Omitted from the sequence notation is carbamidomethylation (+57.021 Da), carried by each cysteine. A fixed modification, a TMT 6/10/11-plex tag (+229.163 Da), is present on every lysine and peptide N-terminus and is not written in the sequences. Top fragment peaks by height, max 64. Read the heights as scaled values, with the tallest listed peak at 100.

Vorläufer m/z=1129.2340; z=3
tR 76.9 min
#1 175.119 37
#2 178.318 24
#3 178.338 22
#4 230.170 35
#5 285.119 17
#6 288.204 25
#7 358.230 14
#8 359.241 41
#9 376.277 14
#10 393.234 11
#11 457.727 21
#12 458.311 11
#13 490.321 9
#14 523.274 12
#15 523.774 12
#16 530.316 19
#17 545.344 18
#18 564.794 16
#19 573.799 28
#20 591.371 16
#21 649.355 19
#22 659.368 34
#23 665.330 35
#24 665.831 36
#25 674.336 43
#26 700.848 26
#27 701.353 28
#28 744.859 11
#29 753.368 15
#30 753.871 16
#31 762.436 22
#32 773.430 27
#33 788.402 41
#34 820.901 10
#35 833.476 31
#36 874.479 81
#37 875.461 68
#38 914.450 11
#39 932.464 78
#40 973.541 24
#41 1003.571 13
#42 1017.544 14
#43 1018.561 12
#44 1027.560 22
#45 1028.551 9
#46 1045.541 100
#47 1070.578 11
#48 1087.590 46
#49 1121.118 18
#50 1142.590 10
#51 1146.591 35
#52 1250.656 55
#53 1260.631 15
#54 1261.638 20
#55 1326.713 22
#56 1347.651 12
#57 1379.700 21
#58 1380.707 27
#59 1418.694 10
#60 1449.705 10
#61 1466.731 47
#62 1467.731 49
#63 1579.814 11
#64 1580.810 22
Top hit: QTAEESGITNSASSTLLSEYNVTNNSVALR
Posterior probability: 99%
Modifications: only the fixed ones
Elemental formula: C138[13C]4H234N39[15N]O55
Calculated mass: 3384.6848 Da
Precursor mass error: -1.4 ppm
Intensity explained: 57%
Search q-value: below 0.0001
Source protein: Cell division cycle 5-like protein (CDC5L, Q99459)
Position in protein: 322-351
Interpreted peaks:
175.119 y1
230.170 whole tag
288.204 y2
358.230 b1
359.241 y3
458.311 y4
530.316 b3
545.344 y5
773.430 y7
788.402 b5
874.479 y8
914.450 b7-18
932.464 b7
973.541 y9
1017.544 a8
1045.541 b8
1087.590 y10
1146.591 b9
1250.656 y11
1260.631 b10
1261.638 b10 isotope
1379.700 y12
1380.707 y12 isotope
1418.694 b12
1449.705 y13-17
1466.731 y13
1467.731 y13 isotope
1579.814 y14
1580.810 y14 isotope

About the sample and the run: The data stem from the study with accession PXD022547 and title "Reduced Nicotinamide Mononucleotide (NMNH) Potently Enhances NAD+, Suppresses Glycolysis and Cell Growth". The specimen is from Homo sapiens. The digest was prepared with trypsin. MS/MS on Orbitrap Fusion Lumos, fragmentation by HCD.